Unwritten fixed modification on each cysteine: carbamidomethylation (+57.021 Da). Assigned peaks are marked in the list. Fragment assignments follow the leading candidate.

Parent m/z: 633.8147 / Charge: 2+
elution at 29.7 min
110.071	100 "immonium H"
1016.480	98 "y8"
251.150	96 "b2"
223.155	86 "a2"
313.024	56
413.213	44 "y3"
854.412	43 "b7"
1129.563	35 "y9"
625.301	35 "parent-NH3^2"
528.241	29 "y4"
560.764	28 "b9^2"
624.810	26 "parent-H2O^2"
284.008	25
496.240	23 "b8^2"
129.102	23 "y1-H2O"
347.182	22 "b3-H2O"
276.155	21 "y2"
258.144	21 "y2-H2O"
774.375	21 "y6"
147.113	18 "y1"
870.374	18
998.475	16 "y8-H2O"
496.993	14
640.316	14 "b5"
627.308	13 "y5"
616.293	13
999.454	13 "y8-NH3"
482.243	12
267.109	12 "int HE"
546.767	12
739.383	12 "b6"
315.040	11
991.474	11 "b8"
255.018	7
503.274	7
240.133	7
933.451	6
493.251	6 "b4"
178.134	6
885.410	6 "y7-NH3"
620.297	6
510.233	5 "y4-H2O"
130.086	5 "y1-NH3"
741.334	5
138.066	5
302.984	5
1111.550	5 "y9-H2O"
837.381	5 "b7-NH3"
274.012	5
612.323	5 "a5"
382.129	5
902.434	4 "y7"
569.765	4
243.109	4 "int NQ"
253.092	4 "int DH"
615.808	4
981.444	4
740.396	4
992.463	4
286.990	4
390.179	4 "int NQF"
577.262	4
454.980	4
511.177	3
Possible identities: {"HLNQFVDHEK": 0.99}
Calculated mass: 1265.6153 Da
Mass error: -0.3 ppm
Share of listed intensity explained: 78%
From protein: Isopentenyl-diphosphate Delta-isomerase 1 (IDI1, Q13907)
Species: Homo sapiens
Observed mass: 1265.615 Da
Residues the ladder does not order: none

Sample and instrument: The biological material was derived from Homo sapiens. The fragmentation method was HCD.